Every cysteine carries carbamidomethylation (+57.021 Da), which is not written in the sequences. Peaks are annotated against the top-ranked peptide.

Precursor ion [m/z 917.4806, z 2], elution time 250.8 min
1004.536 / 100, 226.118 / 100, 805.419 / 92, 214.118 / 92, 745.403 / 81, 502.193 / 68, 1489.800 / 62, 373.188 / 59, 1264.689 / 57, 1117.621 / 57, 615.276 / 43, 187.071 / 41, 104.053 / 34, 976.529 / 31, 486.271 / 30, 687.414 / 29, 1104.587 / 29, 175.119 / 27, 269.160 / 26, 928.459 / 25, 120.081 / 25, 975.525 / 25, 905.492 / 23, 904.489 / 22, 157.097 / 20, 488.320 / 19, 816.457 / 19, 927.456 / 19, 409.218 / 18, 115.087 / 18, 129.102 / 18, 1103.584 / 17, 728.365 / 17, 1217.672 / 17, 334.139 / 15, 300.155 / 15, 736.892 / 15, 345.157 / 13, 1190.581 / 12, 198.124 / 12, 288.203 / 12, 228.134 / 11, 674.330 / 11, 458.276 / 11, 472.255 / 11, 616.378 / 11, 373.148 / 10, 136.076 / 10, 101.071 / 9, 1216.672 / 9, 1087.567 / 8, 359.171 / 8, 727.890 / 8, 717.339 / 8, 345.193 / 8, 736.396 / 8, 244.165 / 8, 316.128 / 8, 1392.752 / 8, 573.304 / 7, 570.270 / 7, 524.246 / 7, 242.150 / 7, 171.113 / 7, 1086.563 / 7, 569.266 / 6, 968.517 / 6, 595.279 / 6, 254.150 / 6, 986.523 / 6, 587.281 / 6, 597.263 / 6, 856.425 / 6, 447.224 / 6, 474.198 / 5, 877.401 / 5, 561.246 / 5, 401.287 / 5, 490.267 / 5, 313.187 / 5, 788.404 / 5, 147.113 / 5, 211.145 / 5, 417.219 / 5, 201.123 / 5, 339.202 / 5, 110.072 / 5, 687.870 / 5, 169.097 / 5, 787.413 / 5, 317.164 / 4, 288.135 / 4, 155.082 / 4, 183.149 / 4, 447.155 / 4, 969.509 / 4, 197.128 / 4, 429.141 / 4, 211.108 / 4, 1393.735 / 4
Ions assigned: 175.119 [y(1) +R]; 288.203 [y(2) +L]; 401.287 [y(3) +L]; 488.320 [y(4) +S]; 616.378 [y(5) +Q]; 687.414 [y(6) +A]; 816.457 [y(7) +E]; 1004.536 [y(9) +ST]; 1117.621 [y(10) +L]; 1264.689 [y(11) +F]; 1392.752 [y(12) +Q]; 1489.800 [y(13) +P]; 745.403 [y(13)^2]; 157.097 [b(1) +[+43.0058]-L]; 214.118 [b(2) +G]; 345.157 [b(3) +M]; 570.270 [b(5) +PQ]; 717.339 [b(6) +F]; 986.523 [y(9)-18]; 687.870 [y(12)-18^2]; 736.396 [y(13)-18^2]; 736.892 [y(13)-17^2]; 129.102 [a(1)]; 317.164 [a(3)]; 198.124 [int PQ-28]; 201.123 [int LS]; 226.118 [int PQ]; 373.188 [int PQF]; 486.271 [int PQFL]; 573.304 [int PQFLS]; 101.071 [imm Q]; 104.053 [imm M]; 120.081 [imm F]
Match: [+43.0058]-LGMPQFLSTEAQSLLR
Reliability: 0.99
Could also be: none
PTMs: carbamylation on the N-terminus
Formula: C80H132N22O25S
Precursor mass error: +0.6 ppm
Intensity explained: 53%
Residues the ladder does not order: S8-T9

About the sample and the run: This sample is of Homo sapiens origin. The sample was digested using trypsin. The spectra were recorded with HCD fragmentation.